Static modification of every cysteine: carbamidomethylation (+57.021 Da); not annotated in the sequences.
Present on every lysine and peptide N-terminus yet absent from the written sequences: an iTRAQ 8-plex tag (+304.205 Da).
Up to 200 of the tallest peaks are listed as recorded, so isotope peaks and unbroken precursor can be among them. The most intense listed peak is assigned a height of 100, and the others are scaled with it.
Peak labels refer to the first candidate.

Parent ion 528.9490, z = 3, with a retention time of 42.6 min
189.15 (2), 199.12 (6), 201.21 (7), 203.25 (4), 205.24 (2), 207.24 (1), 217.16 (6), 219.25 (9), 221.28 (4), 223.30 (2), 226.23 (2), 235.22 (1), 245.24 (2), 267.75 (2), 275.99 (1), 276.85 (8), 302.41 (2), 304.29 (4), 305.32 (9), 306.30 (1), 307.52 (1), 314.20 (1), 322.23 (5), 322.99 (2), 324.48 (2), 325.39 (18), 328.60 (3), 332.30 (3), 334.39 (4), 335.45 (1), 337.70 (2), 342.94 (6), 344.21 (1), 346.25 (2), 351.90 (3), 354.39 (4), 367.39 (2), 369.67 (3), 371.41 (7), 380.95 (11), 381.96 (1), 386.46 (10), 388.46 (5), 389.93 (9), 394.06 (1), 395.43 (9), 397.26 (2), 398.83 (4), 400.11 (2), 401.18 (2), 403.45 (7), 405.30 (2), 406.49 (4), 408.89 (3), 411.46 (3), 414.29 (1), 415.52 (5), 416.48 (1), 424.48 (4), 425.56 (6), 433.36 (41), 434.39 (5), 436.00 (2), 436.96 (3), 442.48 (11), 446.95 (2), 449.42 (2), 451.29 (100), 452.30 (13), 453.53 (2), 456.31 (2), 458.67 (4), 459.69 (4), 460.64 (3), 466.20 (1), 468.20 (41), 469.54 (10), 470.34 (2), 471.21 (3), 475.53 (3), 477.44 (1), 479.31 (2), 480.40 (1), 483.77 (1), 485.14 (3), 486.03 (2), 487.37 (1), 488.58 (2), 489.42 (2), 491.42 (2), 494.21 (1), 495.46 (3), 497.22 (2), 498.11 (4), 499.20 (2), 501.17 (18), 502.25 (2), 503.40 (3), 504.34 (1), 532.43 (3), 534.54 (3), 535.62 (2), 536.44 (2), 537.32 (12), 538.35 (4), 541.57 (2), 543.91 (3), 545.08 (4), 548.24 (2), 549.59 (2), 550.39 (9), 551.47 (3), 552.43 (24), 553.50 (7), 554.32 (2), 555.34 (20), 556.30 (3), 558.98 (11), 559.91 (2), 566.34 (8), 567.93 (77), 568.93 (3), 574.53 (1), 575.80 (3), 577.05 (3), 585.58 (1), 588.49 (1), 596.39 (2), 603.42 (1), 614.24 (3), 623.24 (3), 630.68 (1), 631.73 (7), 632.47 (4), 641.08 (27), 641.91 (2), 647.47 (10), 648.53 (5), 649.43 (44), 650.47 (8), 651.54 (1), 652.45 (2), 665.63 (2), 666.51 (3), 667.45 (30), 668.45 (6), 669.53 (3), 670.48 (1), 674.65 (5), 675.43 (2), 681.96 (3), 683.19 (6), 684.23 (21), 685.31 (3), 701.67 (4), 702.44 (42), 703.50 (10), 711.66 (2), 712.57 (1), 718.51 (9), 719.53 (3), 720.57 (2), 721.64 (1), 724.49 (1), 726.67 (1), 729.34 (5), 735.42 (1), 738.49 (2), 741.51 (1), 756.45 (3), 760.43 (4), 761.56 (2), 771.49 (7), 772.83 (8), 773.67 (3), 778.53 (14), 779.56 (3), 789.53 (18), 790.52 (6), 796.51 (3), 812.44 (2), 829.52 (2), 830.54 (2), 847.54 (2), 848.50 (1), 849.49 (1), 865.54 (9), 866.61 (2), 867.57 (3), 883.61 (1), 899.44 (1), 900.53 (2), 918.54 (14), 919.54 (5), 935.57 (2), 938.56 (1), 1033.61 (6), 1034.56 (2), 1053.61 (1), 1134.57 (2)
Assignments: 451.29 y1, 552.43 y2, 667.45 y3, 796.51 y4, 442.48 y5++, 468.20 b1, 555.34 b2, 702.44 b3, 789.53 b4, 395.43 b4++, 918.54 b5, 1033.61 b6, 567.93 b7++, 433.36 y1-H2O, 649.43 y3-H2O, 389.93 y4-H2O++, 865.54 y5-H2O, 550.39 y7-H2O++, 537.32 b2-H2O, 386.46 b4-H2O++, 558.98 b7-H2O++, 452.30 y1 isotope, 538.35 b2-H2O isotope, 553.50 y2 isotope, 556.30 b2 isotope, 668.45 y3 isotope, 703.50 b3 isotope, 790.52 b4 isotope, 866.61 y5-H2O isotope, 919.54 b5 isotope, 1034.56 b6 isotope
Proposed peptide: YSFSEDTK
How sure: 99%
PTMs: only the fixed ones
Elemental formula: C57[13C]14H109N15[15N]2O23
Calculated monoisotopic mass: 1583.8293 Da
Precursor error: -2.6 ppm
Bond coverage: 7 of 7
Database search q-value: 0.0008
Neutral mass: 1583.825 Da
Residues the ladder does not order: none

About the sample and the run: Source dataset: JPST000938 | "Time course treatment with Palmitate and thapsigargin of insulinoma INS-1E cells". organism=Rattus rattus. Recorded for this sample: material: INS-1E insulinoma cells; strain: INS-1E. The proteins had been digested by trypsin. Note that the data were acquired on LTQ Orbitrap Velos with CID fragmentation. Fragment m/z values are accurate only to about 0.5.